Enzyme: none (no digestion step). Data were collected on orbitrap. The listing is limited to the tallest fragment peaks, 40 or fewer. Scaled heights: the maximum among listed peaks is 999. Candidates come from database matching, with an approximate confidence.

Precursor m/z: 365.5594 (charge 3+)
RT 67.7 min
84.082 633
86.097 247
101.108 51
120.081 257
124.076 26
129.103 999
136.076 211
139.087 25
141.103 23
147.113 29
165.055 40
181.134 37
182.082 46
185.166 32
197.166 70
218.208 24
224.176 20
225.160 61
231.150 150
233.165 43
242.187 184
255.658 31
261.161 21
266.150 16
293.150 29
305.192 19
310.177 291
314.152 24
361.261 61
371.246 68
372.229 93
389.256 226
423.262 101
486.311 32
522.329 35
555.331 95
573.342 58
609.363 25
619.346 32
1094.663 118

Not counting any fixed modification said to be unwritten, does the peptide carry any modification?
Modifications to report: none.

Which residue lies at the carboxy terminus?
The residue is tyrosine (Y).

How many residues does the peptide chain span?
9 residues in total.

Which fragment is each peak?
{"y1 +Y": 182.082, "y2 +K": 310.177, "y3 +I": 423.262, "y4 +V": 522.329, "y5 +S": 609.363, "b2 +KI": 242.187, "b3 +F": 389.256, "b4 +P": 486.311, "b5 +S": 573.342, "y2-NH3": 293.150, "b2-H2O": 224.176, "b2-NH3": 225.160, "b3-H2O": 371.246, "b3-NH3": 372.229, "b5-H2O": 555.331, "a1": 101.108, "a3": 361.261, "prec": 1094.663, "IF-CO internal": 233.165, "IF internal": 261.161, "immonium K-NH3": 84.082, "immonium L/I": 86.097, "immonium F": 120.081, "immonium Y": 136.076}

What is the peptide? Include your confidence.
1) KIFPSVIKY: 0.99